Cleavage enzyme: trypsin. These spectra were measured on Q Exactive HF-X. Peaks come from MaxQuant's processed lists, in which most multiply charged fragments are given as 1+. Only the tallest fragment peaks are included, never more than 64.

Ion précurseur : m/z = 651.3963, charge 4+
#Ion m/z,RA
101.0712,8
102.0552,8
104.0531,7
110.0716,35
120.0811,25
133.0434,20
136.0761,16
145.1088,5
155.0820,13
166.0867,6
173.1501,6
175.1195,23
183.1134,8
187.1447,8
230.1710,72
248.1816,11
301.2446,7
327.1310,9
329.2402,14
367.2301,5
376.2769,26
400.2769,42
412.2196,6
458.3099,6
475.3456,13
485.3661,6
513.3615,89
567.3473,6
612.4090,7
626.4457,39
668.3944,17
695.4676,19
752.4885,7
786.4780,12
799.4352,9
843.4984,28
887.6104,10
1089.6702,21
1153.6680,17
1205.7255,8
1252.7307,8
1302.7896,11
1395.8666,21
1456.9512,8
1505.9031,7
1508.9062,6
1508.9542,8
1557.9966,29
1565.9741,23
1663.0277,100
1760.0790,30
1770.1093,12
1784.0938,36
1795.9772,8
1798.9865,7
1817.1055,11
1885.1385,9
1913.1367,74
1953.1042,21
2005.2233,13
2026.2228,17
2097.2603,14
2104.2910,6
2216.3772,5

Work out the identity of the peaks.
- 175.1195: y_1
- 458.3099: y_4
- 1395.8666: y_11
- 1508.9542: y_12
- 1565.9741: y_13
- 1663.0277: y_14
- 1760.0790: y_15
- 1817.1055: y_16
- 329.2402: b_1
- 400.2769: b_2
- 513.3615: b_3
- 626.4457: b_4
- 786.4780: b_5
- 843.4984: b_6
- 1205.7255: b_20-H2O++
- 301.2446: a_1
- 485.3661: a_3
- 155.0820: internal GP
- 110.0716: Imm-H
- 133.0434: Imm-C(cam)
- 230.1710: intact tag

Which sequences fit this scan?
(tmt)-VALLC(cam)GPPGLGK(tmt)TTLAHVIAR
Match confidence: confident
Runners-up: none found

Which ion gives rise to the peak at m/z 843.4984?
m/z: 843.4984 | Ion: b_6 | Description: the first 6 residues (VALLCG), charge 1+

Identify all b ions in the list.
b1, b2, b3, b4, b5 and b6.